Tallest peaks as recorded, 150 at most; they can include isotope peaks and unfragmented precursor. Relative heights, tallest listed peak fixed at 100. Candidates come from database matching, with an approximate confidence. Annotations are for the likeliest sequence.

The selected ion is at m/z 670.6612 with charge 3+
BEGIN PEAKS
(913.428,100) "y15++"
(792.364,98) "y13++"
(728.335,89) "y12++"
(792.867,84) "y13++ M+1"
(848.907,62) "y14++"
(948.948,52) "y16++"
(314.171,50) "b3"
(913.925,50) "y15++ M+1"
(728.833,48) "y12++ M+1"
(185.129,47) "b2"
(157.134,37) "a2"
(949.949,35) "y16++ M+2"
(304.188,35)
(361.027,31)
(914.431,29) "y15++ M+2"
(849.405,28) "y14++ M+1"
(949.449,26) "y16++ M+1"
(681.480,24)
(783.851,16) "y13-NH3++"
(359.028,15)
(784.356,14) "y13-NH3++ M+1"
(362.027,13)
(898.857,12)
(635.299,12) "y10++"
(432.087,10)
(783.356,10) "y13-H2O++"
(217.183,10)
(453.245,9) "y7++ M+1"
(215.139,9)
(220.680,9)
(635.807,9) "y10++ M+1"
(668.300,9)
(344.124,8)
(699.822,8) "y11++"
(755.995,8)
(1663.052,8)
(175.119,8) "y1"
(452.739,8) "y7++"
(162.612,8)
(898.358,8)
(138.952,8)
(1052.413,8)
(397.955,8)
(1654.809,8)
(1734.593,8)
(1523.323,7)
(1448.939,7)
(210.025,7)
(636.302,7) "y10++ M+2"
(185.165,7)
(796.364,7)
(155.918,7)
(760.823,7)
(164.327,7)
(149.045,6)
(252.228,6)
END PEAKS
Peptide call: IAEIQGEYSDRPQQGYR 99%
Chemical formula: C86H132N26O30
Theoretical neutral mass: 2008.9603 Da
Precursor mass error: +0.7 ppm
Intensity explained: 74%
Bond coverage: 9 of 16
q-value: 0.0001
Protein: CRISPR-associated helicase Cas3 (slr7010, Q6ZEI8)
Residues: 258-274
Protein's organism: Synechocystis sp.

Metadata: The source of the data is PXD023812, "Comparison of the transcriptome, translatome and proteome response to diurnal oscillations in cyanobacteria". Biological source: Synechocystis sp. PCC 6803 substr. GT-I. Proteins were proteolysed with trypsin. Run on Q Exactive HF, fragmented with HCD.